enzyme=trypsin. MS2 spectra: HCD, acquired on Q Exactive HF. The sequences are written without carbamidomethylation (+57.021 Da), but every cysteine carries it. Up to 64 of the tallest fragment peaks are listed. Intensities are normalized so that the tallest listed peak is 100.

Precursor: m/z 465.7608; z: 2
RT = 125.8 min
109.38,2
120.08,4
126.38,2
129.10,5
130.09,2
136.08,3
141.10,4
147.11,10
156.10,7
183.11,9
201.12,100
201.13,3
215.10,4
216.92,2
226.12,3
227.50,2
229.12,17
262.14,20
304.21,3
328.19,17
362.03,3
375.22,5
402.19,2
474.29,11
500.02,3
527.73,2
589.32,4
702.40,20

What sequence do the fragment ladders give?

Neutral mass 929.507 Da (precursor m/z 465.7608, 2+).

The y ions, taken from the C-terminus, build up from water plus a proton (19.018):
y1 147.11: +128.09 = K
y2 262.14: +115.03 = D
y3 375.22: +113.08 = L/I
y4 474.29: +99.07 = V
y5 589.32: +115.03 = D
y6 702.40: +113.08 = L/I
Delta (MH+ - last y): 228.11 = a gap (could be D + L/I, or E + V, in either order)

So far the sequence reads [228.11]LDVLDK, with masses in place of the unread parts. I and L are not distinguished.

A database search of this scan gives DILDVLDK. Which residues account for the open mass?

DI weighs 228.111, for the gap of 228.11.
Calculated mass 929.507 Da; observed 929.507 Da.

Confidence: high
Fragment assignments: y1-18 at 129.10 | y1-17 at 130.09 | y1 at 147.11 | a2 at 201.12 | internal-DV at 215.10 | b2 at 229.12 | y2 at 262.14 | internal-LDV at 328.19 | y3 at 375.22 | y4 at 474.29 | y5 at 589.32 | y6 at 702.40